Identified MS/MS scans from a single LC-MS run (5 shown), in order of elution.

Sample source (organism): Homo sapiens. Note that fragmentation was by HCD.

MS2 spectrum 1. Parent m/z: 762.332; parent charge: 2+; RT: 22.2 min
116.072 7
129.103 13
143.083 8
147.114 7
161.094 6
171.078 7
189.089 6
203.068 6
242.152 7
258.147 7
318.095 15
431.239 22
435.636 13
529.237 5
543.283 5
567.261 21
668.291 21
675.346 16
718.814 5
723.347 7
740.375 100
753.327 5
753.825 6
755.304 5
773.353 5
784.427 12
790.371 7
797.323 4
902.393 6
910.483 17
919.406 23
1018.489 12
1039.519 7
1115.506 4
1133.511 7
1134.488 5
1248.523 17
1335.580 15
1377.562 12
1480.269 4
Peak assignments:
  129.103 y1-18
  147.114 y1
  161.094 a2
  171.078 b2-18
  189.089 b2
  203.068 int(SD)
  258.147 y2-18
  318.095 int(SDD)
  529.237 int(RENE)
  567.261 y9^2
  668.291 y11^2
  675.346 y5
  718.814 y12^2
  753.327 p-18^2
  753.825 p-17^2
  773.353 y6-17
  790.371 y6
  902.393 y7-17
  919.406 y7
  1018.489 y8
  1115.506 y9-18
  1133.511 y9
  1248.523 y10
  1335.580 y11
  1377.562 b12
Top candidate: STSDDVEDRENEK
ID confidence: 0.99
Share of listed intensity explained: 53%
Protein match: Exocyst complex component 4 (EXOC4, Q96A65)
Organism: Homo sapiens
Order not shown by the fragments: R9-E12

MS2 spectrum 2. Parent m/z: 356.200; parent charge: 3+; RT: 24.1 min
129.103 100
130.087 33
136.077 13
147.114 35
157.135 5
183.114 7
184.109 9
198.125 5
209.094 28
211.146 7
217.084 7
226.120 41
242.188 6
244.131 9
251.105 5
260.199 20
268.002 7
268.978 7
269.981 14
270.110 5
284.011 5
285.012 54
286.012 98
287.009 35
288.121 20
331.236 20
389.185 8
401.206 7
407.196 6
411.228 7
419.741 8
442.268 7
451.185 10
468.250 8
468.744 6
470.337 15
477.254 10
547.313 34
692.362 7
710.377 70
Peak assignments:
  129.103 y1-18
  130.087 y1-17
  136.077 Y immonium
  147.114 y1
  242.188 y2-18
  260.199 y2
  270.110 int(SEA-18)
  288.121 int(SEA)
  331.236 y3
  401.206 int(SEAL)
  407.196 int(DKY)
  411.228 y7-17^2
  419.741 y7^2
  442.268 y4-18
  451.185 int(YSEA)
  468.250 y8-18^2
  468.744 y8-17^2
  477.254 y8^2
  547.313 y5
  692.362 y6-18
  710.377 y6
Top candidate: LDKYSEALK
ID confidence: 0.99
Share of listed intensity explained: 54%
Order not shown by the fragments: S5-E6

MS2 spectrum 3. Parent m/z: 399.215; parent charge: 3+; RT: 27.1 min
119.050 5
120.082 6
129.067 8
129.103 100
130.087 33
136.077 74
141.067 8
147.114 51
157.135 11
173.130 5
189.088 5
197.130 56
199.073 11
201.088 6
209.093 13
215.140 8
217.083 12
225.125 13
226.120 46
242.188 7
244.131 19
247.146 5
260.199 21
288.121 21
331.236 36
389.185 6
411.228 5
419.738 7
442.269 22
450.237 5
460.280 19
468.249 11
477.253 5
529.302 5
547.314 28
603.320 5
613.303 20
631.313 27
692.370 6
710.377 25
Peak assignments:
  129.103 y1-18
  130.087 y1-17
  136.077 Y immonium
  147.114 y1
  189.088 int(SE-28)
  199.073 int(SE-18)
  201.088 int(EA)
  215.140 a2
  217.083 int(SE)
  225.125 b2-18
  242.188 y2-18
  244.131 int(DK)
  260.199 y2
  288.121 int(SEA)
  331.236 y3
  411.228 y7-17^2
  419.738 y7^2
  442.269 y4-18
  460.280 y4
  468.249 b4-18
  477.253 y8^2
  529.302 y5-18
  547.314 y5
  631.313 b5-18
  692.370 y6-18
  710.377 y6
Top candidate: ELDKYSEALK
ID confidence: 0.99
Share of listed intensity explained: 74%
Order not shown by the fragments: E1-L2

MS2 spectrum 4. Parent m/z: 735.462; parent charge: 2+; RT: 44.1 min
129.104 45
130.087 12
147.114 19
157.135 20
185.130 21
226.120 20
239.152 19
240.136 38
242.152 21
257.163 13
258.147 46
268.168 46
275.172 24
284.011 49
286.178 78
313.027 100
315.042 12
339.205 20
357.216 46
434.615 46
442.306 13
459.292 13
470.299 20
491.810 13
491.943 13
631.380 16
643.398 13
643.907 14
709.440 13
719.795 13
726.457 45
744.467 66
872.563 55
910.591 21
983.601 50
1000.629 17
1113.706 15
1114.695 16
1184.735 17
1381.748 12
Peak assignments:
  129.104 a1
  130.087 y1-17
  147.114 y1
  258.147 a2
  631.380 y5
  726.457 b6
  744.467 y6
  872.563 y7
Top candidate: (+43.01)-IEALKKLNKNKK
ID confidence: 0.90
Share of listed intensity explained: 26%
Protein match: Large ribosomal subunit protein uL1 (RPL10A, P62906)
Organism: Homo sapiens
Order not shown by the fragments: I1-K5, N8-K11

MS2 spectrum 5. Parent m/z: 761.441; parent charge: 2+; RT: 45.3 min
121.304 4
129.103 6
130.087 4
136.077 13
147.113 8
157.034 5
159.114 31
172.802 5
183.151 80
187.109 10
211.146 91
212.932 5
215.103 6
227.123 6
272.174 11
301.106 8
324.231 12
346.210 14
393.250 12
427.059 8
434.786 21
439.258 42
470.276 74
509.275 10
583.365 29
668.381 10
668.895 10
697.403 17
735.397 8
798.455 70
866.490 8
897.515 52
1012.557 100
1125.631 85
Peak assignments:
  159.114 a2
  183.151 int(PL-28)
  187.109 b2
  211.146 int(PL)
  215.103 int(DV)
  272.174 y2
  324.231 int(PLI)
  439.258 int(PLID)
  470.276 y4
  583.365 y5
  668.381 y12^2
  697.403 y6
  798.455 y7
  897.515 y8
  1012.557 y9
  1125.631 y10
Top candidate: SVPLIDVTNLPTPR
ID confidence: 0.99
Share of listed intensity explained: 82%
Protein match: Exocyst complex component 4 (EXOC4, Q96A65)
Organism: Homo sapiens
Order not shown by the fragments: S1-V2, P3-L4, P11-T12, P13-R14